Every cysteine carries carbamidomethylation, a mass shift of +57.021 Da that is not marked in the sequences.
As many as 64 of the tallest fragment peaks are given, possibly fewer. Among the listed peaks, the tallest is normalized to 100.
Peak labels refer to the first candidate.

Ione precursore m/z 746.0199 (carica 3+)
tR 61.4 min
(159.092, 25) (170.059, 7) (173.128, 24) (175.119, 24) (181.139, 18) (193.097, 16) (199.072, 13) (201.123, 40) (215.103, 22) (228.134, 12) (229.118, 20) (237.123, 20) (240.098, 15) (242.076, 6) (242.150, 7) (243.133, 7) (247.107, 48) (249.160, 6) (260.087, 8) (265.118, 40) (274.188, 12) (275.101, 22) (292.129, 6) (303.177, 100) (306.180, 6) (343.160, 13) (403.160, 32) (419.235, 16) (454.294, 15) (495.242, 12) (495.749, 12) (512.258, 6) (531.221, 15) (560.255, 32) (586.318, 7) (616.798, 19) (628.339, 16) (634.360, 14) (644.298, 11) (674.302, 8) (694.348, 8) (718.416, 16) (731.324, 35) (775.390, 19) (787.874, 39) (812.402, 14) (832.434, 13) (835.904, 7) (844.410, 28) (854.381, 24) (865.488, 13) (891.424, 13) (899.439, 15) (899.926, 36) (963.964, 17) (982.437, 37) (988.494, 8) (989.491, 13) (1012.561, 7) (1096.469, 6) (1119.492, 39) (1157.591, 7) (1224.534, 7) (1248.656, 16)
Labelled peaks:
- 175.119: y1
- 303.177: y2
- 694.348: y5
- 854.381: y6
- 982.437: y7
- 1119.492: y8
- 560.255: y8(2+)
- 616.798: y9(2+)
- 674.302: y10(2+)
- 731.324: y11(2+)
- 787.874: y12(2+)
- 844.410: y13(2+)
- 775.390: b6
- 835.904: y13-17(2+)
- 899.439: y14-18(2+)
- 899.926: y14-17(2+)
- 963.964: y15-17(2+)
- 275.101: b2-18
- 403.160: b3-18
- 531.221: b4-18
- 644.298: b5-18
- 265.118: a2
- 201.123: internal DI-28
- 228.134: internal LN
- 229.118: internal DI
- 242.150: internal QL
- 292.129: internal YQ
- 343.160: internal LND
Likeliest peptide: EYQQLLNDIHQCYLDQR 99%
Share of listed intensity explained: 59%; Bond coverage: 11 of 16; Protein: Conserved oligomeric Golgi complex subunit 3 (COG3, Q96JB2); Residues: 323-339; Neutral mass: 2235.038 Da

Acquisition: The biological source of the sample is Homo sapiens. Sample conditions: strain: HCA2-hTert; material: primary fibroblasts; genotype: ATG7 knockout; treatment: heavy SILAC labeling (13C6 Arg, 13C6 Lys); time: 2 days of labeling; medium: SILAC MEM with 15% dialyzed FBS; setting: confluent quiescent culture. How were the ions fragmented? By HCD.